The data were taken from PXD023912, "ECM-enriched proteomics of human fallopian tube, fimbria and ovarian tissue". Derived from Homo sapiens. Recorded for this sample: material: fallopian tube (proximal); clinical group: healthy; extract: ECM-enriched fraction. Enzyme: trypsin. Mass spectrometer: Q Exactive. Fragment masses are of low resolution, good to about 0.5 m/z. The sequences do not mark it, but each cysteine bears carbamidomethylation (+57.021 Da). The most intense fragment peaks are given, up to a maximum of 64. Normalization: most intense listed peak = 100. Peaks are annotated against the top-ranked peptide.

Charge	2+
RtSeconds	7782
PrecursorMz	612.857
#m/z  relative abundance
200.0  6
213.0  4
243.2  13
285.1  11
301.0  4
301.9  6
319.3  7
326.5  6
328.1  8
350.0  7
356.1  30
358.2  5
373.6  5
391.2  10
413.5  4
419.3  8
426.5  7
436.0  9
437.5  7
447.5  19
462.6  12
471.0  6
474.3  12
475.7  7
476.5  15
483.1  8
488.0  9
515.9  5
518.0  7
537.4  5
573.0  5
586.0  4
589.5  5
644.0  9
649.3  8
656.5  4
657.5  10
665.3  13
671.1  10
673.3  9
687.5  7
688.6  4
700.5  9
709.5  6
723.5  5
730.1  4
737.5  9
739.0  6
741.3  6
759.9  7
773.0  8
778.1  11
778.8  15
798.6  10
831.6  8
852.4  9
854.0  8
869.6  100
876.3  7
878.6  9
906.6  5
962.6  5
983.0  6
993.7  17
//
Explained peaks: b(2) = 243.2, y(3) = 319.3, b(3) = 356.1, y(4) = 447.5, y(9)-18^2 = 483.1, b(6) = 665.3, y(6) = 673.3, y(8) = 869.6, a(8) = 878.6, b(8) = 906.6, b(9) = 993.7
Plausible peptides: {"(+43.01)-AQLPVLLQSGR": "90%"}
Modifications: carbamylation on the N-terminus
Formula: C53H93N17O16
Backbone bonds with an ion: 7 of 10
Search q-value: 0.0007
From protein: Collagen alpha-1(XXI) chain (COL21A1, Q96P44)
Taxon: Homo sapiens
Neutral mass: 1223.699 Da
Residues whose order the peaks leave open: A1-Q2, P4-V5, G10-R11